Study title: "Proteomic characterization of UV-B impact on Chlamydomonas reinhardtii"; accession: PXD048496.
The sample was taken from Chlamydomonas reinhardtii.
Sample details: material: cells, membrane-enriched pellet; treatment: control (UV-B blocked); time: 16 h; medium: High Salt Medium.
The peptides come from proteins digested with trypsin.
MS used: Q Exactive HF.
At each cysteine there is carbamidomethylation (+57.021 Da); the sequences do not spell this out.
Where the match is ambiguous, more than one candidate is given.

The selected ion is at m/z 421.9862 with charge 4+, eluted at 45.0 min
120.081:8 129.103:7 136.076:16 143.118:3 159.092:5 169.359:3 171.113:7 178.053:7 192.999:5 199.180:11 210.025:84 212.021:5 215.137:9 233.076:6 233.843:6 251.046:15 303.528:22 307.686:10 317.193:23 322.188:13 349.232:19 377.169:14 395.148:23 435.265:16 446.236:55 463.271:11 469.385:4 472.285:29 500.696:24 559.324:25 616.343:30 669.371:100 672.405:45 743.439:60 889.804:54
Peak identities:
* 317.193 = y3 +AAR
* 446.236 = y4 +E
* 559.324 = y5 +I
* 672.405 = y6 +L
* 743.439 = y7 +A
* 129.103 = b2²⁺ +KK
Proposed sequence: KKADAEEVAALIEAAR (confidence 90%)
Molecular formula: C72H125N21O25 | Intensity explained: 28% | Bonds covered: 6 of 15 | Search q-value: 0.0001 | From protein: valine--tRNA ligase (CHLRE_12g537100v5, A0A2K3D577) | Organism: Chlamydomonas reinhardtii | Precursor neutral mass: 1683.916 Da